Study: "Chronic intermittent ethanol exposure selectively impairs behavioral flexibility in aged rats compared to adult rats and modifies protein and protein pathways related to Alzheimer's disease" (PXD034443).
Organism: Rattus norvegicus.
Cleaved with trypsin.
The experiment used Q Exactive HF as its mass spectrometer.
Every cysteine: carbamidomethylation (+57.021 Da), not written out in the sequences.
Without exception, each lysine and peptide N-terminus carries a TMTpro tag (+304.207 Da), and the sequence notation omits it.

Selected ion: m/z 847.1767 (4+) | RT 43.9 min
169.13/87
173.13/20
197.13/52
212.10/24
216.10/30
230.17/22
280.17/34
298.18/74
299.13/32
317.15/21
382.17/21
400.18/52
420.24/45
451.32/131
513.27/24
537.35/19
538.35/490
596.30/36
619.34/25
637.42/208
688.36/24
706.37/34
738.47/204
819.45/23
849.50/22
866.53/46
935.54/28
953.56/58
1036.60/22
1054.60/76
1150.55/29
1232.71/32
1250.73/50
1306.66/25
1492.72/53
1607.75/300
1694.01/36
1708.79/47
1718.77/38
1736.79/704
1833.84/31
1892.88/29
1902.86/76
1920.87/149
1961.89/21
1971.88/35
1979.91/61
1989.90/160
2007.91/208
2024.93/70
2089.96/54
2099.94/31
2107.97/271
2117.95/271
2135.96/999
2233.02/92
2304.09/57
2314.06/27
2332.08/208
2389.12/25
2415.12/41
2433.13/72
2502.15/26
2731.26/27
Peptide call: DAQSLSEDRGEDEPSSQPVTSQTVSK
Conf.: 99%
Modifications: only the fixed ones | Chemical formula: C127[13C]14H231N35[15N]4O56 | Calculated monoisotopic mass: 3384.6778 Da | From protein: Torsin-1A-interacting protein 1 (Tor1aip1, Q5PQX1) | Residues: 152-177 | Organism: Rattus norvegicus | Measured neutral mass: 3384.678 Da | Order not shown by the fragments: A2-Q3, S6-D8, G10-E11
Matched peaks: 169.13 (int(PV-28)), 197.13 (int(PV)), 216.10 (int(QS)), 280.17 (int(PVT-18)), 298.18 (int(PVT)), 299.13 (int(TSQ-18)), 317.15 (int(TSQ)), 400.18 (int(PSSQ)), 420.24 (b1), 451.32 (y1), 513.27 (int(PVTSQ)), 538.35 (y2), 596.30 (int(PSSQPV)), 619.34 (b3), 637.42 (y3), 688.36 (b4-18), 706.37 (b4), 738.47 (y4), 819.45 (b5), 849.50 (y5-17), 866.53 (y5), 935.54 (y6-18), 953.56 (y6), 1036.60 (y7-18), 1054.60 (y7), 1150.55 (b8), 1232.71 (y9-18), 1250.73 (y9), 1306.66 (b9), 1492.72 (b11), 1607.75 (b12), 1708.79 (a13), 1718.77 (b13-18), 1736.79 (b13), 1833.84 (b14), 1892.88 (a15), 1902.86 (b15-18), 1920.87 (b15), 1979.91 (a16), 1989.90 (b16-18), 2007.91 (b16), 2107.97 (a17), 2117.95 (b17-18), 2135.96 (b17), 2233.02 (b18), 2304.09 (a19), 2314.06 (b19-18), 2332.08 (b19), 2415.12 (b20-18), 2433.13 (b20), 2502.15 (b21-18), 2731.26 (b23-18)